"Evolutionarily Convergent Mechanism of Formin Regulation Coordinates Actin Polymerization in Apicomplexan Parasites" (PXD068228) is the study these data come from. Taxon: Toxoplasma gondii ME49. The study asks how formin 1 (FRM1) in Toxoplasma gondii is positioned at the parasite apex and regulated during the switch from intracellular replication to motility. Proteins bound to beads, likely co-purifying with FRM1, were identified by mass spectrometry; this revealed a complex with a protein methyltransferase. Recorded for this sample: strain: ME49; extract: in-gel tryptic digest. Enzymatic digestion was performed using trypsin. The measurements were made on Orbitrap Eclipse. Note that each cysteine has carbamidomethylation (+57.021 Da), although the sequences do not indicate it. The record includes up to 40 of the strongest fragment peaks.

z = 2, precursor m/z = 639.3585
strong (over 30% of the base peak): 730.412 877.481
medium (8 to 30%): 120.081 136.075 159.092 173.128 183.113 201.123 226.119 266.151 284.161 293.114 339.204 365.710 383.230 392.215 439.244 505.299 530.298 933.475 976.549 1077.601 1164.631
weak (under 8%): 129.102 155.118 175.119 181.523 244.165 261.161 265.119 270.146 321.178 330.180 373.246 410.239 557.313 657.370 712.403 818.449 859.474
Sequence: LSTVFPQLASSK [99%]
Error: -0.2 ppm
Source protein: NADH:ubiquinone reductase (non-electrogenic) (NDH2-I, A0A125YSM7)
Location: 460-471
Observed mass: 1276.702 Da
Order taken from the database: P6-Q7, S10-K12
Assigned peaks: y7+ at 730.412; y8+ at 877.481; b3-H2O+ at 284.161; a2+ at 173.128; y9+ at 976.549; y10+ at 1077.601; b2+ at 201.123; y7++ at 365.710; y8++ at 439.244; y11+ at 1164.631; imm. F at 120.081; b4-H2O+ at 383.230; b5-H2O+ at 530.298; b2-H2O+ at 183.113; int PQ at 226.119; y4+ at 392.215; int PQL at 339.204; y5+ at 505.299; int PQLA at 410.239; y1-H2O+ at 129.102; y3+ at 321.178; y7-H2O+ at 712.403; y8-H2O+ at 859.474